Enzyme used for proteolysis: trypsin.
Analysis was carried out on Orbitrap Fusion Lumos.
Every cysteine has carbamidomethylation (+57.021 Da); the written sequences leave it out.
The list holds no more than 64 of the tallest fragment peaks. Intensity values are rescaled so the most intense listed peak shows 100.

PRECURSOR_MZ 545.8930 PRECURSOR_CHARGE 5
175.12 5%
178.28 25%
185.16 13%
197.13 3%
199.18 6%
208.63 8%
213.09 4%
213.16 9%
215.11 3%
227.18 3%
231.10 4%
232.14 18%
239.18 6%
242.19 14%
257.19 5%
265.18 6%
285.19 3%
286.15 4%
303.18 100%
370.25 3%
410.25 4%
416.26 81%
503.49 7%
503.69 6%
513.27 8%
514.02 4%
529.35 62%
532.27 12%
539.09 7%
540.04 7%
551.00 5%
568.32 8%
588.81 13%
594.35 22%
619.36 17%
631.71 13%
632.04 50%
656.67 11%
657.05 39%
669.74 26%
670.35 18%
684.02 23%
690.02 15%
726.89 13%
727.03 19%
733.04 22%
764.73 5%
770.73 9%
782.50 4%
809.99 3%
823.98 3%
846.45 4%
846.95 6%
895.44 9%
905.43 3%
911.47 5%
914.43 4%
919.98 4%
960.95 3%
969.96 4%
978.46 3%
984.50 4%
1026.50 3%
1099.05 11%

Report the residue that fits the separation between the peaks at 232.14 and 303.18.
The residue mass of alanine (A) is 71.04, which matches the gap of 71.04.

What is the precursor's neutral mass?
Neutral mass: 2724.429 Da; formula: (m/z − 1.00728) × 5.

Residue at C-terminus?
Arginine, i.e. R.

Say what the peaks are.
y1: 175.12
y2: 232.14
y3: 303.18
y4: 416.26
y4 2+: 208.63
y5: 529.35
y5 2+: 265.18
b2: 242.19
b3: 370.25
b7: 895.44
b9 2+: 532.27
b10 2+: 588.81
b11 2+: 670.35
b12 2+: 726.89
b15 2+: 919.98
b17 3+: 690.02
b18 2+: 1099.05
b18 3+: 733.04
b19 3+: 770.73
y2-NH3: 215.11
y3-NH3: 286.15
b14-H2O 2+: 846.45
b15-NH3 2+: 911.47
int. LL-CO: 199.18
int. TE-H2O: 213.09
int. LL: 227.18
int. TE: 231.10
b14-H2O 2+ iso1: 846.95

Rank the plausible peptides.
LKQICDHPALYLKEEQTELLAGR (confidence 99%)

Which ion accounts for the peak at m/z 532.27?
At m/z 532.27: b9 2+, corresponding to the first 9 residues (LKQICDHPA), charge 2+.

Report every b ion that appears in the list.
b2, b3, b7, b9, b10, b11, b12, b15, b17, b18 and b19.